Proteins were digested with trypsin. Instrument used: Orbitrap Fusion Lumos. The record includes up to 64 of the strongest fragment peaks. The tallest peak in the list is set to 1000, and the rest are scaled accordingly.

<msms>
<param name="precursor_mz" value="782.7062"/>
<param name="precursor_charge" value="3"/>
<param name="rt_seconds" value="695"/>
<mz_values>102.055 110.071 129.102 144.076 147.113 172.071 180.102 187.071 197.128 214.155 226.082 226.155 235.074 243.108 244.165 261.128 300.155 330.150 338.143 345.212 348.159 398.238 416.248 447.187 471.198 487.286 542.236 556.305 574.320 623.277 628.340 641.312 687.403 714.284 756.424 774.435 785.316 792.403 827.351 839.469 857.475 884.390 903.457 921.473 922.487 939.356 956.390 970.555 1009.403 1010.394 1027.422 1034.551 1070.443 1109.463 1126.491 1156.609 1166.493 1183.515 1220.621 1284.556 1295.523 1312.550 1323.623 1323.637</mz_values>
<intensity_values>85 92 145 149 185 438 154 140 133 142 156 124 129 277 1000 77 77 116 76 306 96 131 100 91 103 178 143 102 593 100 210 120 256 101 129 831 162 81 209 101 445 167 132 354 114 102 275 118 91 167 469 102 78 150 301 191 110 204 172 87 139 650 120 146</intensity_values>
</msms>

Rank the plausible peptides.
{"NGANEGFHEAVGEIM[+15.9949]SLSAATPK": 0.99}

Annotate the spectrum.
imm. E at 102.055; imm. H at 110.071; y1-H2O at 129.102; a2 at 144.076; y1 at 147.113; b2 at 172.071; internal EG at 187.071; b3-NH3 at 226.082; y2-H2O at 226.155; internal M[+15.9949]S at 235.074; b3 at 243.108; y2 at 244.165; internal IM[+15.9949] at 261.128; internal EAV at 300.155; internal IM[+15.9949]S-H2O at 330.150; internal HEA at 338.143; y3 at 345.212; internal IM[+15.9949]S at 348.159; y4-H2O at 398.238; y4 at 416.248; internal GEIM[+15.9949] at 447.187; internal EGFH at 471.198; y5 at 487.286; y6-H2O at 556.305; y6 at 574.320; y7 at 687.403; y8-H2O at 756.424; y8 at 774.435; b8 at 827.351; y9-CH4SO at 857.475; y9-H2O at 903.457; y9 at 921.473; b9-NH3 at 939.356; b9 at 956.390; y10-CH4SO at 970.555; b10-H2O at 1009.403; b10-NH3 at 1010.394; b10 at 1027.422; y10 at 1034.551; b11-NH3 at 1109.463; b11 at 1126.491; b12-NH3 at 1166.493; b12 at 1183.515; y12 at 1220.621; a13 at 1284.556; b13-NH3 at 1295.523; b13 at 1312.550

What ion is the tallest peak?
The ion at m/z 244.165 is y2, corresponding to the last 2 residues (PK), charge 1+.

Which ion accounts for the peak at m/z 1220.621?
Peak at m/z 1220.621, assigned y12: the last 12 residues (GEIMSLSAATPK), charge 1+.

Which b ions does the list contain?
b2, b3, b8, b9, b10, b11, b12 and b13.

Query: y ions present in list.
y1, y2, y3, y4, y5, y6, y7, y8, y9, y10 and y12.